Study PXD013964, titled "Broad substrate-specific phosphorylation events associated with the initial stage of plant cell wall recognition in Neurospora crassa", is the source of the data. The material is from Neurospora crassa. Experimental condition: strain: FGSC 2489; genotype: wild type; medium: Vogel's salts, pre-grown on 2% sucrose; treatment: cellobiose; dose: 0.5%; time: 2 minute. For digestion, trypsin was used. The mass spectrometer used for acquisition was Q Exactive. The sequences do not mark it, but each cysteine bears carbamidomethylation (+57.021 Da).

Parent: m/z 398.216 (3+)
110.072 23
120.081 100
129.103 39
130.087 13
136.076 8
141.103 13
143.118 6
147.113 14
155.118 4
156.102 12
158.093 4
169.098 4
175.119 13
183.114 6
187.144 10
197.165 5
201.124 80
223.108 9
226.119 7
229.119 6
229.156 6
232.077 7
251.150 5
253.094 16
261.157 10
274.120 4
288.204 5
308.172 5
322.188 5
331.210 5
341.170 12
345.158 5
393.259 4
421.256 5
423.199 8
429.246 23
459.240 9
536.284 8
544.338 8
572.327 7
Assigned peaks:
  147.113 y1 +K
  261.157 y2 +N
  429.246 y4 +PA
  341.170 y6^2 +HD
  229.119 b2 +DI
  129.103 y1-H2O
  130.087 y1-NH3
  201.124 a2
  308.172 int(GLH)
  421.256 int(LGLH)
  423.199 int(GLHD)
  110.072 imm H
Top candidate: DILGLHDPANK [very strong, 99%]
Monoisotopic mass: 1191.6248 Da; Intensity explained: 45%; Bond coverage: 5 of 10; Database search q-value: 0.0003; From protein: N-acetyltransferase domain-containing protein (NCU04996, Q7RW52); Location: 214-224; Species: Neurospora crassa; Measured neutral mass: 1191.626 Da